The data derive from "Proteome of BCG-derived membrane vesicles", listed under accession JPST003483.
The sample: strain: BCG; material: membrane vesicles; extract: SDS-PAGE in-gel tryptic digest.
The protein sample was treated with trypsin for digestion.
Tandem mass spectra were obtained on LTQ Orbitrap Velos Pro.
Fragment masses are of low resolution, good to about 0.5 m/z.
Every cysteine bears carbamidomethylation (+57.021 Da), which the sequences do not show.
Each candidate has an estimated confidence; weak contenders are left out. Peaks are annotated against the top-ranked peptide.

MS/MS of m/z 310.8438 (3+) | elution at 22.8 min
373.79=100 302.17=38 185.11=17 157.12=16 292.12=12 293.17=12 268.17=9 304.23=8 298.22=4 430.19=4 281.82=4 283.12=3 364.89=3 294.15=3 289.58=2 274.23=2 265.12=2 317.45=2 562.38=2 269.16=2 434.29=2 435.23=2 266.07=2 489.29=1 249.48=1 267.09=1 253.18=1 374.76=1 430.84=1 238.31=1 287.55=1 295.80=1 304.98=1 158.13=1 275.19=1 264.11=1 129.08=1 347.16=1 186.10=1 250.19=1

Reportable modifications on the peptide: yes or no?
No, there is none to report.

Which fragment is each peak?
y4++ 281.82, y6++ +LA 373.79, y7++ +L 430.19, b3 +ALL 298.22, y6-H2O++ 364.89, a2 or y1-H2O 157.12, b2 or b4++ 185.11

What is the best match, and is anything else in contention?
- ALLASYHR, very strong

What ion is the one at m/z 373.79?
Peak m/z 373.79 -> y6++: the last 6 residues (LASYHR), charge 2+.

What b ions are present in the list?
b3.